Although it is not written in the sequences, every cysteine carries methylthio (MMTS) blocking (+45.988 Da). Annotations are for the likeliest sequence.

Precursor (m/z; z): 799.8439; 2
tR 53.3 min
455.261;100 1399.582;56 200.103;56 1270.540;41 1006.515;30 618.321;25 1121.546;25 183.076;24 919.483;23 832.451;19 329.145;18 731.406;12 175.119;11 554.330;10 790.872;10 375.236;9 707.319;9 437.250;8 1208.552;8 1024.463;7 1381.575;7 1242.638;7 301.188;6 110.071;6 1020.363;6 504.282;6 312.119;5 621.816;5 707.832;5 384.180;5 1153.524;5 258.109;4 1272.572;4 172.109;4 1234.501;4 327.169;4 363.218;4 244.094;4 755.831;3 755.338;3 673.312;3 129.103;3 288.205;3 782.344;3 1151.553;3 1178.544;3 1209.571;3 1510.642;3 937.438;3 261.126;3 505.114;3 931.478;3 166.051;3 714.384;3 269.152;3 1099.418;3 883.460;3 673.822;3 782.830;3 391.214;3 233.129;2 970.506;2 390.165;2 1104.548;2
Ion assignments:
mz,ion
1399.582,y12
200.103,b2
1270.540,y11
1006.515,y9
618.321,y5
1121.546,y10
183.076,b2-NH3
919.483,y8
832.451,y7
329.145,b3
731.406,y6
175.119,y1
375.236,y3
1381.575,y12-H2O
504.282,y4
312.119,b3-NH3
258.109,internal QE
172.109,a2
244.094,internal NE
288.205,y2
714.384,y6-NH3
Suggested sequence: AQECDSSTLNESIR
Probability: 99%
Precursor mass error: +1.3 ppm
Protein: Protein YIPF6 (Yipf6, Q4QQU5)
Protein positions: 46-59
Taxon: Rattus norvegicus
Precursor neutral mass: 1597.673 Da
Stretches of unproven order: A1-Q2

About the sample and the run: Species sampled: Rattus norvegicus. The study asks how a spontaneous nonsense mutation in the Tuft1 gene, found in the BXH6 recombinant inbred rat strain, affects glucose and lipid metabolism. Liver proteomes of four wild-type and four Tuft1 mutant BXH6 rats were compared by label-free DDA proteomics. The sample: strain: BXH6 recombinant inbred; material: liver; genotype: wild type. The proteins had been digested by trypsin. Acquired on Orbitrap Exploris 480 with HCD.